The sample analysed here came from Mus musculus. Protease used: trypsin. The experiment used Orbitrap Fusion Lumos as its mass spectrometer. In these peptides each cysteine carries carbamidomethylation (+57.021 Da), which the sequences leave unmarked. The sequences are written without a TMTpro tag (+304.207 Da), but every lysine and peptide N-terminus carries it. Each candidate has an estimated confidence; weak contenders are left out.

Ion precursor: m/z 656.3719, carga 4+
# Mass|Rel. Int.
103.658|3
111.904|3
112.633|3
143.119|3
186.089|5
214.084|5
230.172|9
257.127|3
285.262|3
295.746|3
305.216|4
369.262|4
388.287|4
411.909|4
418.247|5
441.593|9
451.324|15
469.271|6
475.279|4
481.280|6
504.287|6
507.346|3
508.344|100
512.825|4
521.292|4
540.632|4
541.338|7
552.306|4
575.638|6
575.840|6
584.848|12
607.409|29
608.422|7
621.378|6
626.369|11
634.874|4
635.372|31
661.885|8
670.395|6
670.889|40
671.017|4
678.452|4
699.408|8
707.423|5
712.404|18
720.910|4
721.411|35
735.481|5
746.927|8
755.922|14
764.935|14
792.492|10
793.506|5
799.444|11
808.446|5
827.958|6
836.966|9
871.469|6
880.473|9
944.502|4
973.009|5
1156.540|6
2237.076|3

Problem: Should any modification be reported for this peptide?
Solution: No, nothing to report.

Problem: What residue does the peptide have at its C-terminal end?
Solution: Lysine, symbol K.

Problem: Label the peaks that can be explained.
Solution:
186.089 AGG internal
257.127 AGGA internal
305.216 intact tag
369.262 b1^2+
451.324 y1
504.287 y9^2+
508.344 y2
512.825 b4^2+
541.338 b5^2+
575.840 b6-H2O^2+
584.848 b6^2+
607.409 y3
626.369 b7-H2O^2+
635.372 b7^2+
661.885 b8-H2O^2+
670.889 b8^2+
678.452 y4
712.404 b9-H2O^2+
721.411 b9^2+
735.481 y5
755.922 b10-H2O^2+
764.935 b10^2+
792.492 y6
799.444 b11-H2O^2+
808.446 b11^2+
827.958 b12-H2O^2+
836.966 b12^2+
871.469 b13-H2O^2+
880.473 b13^2+
944.502 b15^2+
973.009 b16^2+

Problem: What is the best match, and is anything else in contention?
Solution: KEGTGSTATSSGSAGGAVGK, confident

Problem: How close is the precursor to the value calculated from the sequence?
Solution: By calculation the m/z is 656.3683, which means an error of +5.4 ppm.

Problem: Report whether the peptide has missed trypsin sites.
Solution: 1 in total, after K1.

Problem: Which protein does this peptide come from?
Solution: Eukaryotic translation initiation factor 3 subunit H (Eif3h, Q91WK2), residues 5 to 24 (other genes whose proteins hold it: 1).